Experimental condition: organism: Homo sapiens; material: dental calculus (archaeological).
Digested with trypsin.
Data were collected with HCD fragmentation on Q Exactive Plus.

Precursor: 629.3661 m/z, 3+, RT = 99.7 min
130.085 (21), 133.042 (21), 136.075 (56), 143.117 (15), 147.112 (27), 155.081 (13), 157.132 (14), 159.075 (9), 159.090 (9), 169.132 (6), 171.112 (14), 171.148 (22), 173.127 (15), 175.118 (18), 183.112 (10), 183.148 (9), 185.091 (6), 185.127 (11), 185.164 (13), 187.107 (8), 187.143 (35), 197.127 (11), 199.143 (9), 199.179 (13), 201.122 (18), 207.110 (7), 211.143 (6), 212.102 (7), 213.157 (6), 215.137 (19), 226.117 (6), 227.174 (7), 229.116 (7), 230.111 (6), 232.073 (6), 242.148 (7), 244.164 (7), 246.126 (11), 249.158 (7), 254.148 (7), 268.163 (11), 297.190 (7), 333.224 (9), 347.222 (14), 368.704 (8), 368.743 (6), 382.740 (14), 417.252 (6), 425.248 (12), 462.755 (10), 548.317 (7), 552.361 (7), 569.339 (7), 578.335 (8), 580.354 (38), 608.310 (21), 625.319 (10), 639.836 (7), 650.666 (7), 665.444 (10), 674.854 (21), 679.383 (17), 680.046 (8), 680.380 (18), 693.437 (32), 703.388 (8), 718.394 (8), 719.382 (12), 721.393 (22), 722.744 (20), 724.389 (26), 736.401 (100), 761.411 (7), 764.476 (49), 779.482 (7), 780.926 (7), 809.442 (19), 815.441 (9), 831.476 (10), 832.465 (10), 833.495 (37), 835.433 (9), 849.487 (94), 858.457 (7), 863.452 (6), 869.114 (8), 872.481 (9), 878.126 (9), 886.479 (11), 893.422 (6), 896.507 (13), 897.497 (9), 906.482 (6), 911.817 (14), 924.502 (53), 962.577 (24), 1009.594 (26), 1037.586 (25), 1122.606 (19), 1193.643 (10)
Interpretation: GRVGPLLAC[+57.0215]IIGTQFRK
Estimated confidence: 99%
Other candidates: nothing close
Formula: C84H144N26O21S | Mass error: +2.4 ppm | Explained intensity: 46% | Measured neutral mass: 1885.076 Da | Residues the ladder does not order: G1-L6, Q14-R16
Explained peaks: 130.085 y1-NH3; 133.042 immonium C(cam); 147.112 y1; 254.148 int(VGP); 268.163 int(GPL); 347.222 b7++; 368.704 y6++; 382.740 b8++; 425.248 y7++; 462.755 b9++; 552.361 a6; 578.335 y4; 580.354 b6; 665.444 a7; 679.383 y5; 693.437 b7; 718.394 y6-H2O; 719.382 y6-NH3; 736.401 y6; 764.476 b8; 831.476 y7-H2O; 832.465 y7-NH3; 849.487 y7; 896.507 a9; 906.482 b9-H2O; 924.502 b9; 962.577 y8; 1009.594 a10; 1037.586 b10; 1122.606 y9; 1193.643 y10